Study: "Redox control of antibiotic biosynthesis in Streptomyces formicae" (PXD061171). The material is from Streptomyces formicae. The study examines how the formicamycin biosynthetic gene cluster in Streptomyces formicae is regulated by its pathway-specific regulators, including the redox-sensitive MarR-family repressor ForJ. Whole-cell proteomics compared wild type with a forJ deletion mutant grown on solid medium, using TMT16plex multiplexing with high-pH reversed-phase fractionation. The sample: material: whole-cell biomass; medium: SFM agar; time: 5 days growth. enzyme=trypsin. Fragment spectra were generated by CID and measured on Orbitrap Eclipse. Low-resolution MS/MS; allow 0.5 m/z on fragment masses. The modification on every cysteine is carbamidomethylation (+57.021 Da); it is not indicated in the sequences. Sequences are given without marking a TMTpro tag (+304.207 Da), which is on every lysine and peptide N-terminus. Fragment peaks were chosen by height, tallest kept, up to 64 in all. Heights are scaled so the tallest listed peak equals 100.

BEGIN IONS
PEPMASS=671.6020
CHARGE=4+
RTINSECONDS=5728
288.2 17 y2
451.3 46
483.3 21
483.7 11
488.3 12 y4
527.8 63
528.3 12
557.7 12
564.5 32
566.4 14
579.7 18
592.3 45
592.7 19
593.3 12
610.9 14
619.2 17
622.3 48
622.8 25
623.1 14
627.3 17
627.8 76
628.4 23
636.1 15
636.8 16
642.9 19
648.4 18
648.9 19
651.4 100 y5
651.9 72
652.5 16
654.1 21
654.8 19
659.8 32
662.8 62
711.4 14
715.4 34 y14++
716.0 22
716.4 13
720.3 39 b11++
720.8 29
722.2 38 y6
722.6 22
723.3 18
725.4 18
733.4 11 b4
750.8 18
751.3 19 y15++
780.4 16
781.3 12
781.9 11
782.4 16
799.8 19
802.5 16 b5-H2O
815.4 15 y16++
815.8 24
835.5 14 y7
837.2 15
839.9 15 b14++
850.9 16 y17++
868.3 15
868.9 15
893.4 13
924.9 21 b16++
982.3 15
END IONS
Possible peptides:
1) ADLESYAEAQGPAAGLLAYEALR (very strong, 99%)
Mods: only the fixed ones; Precursor mass error: -1.4 ppm; Matched intensity: 24%; Bond coverage: 12 of 22; Organism: Streptomyces formicae; Neutral mass: 2682.379 Da; Residues the ladder does not order: A1-E4, S5-Y6, Q10-G11, P12-A14, G15-L16, E20-A21, L22-R23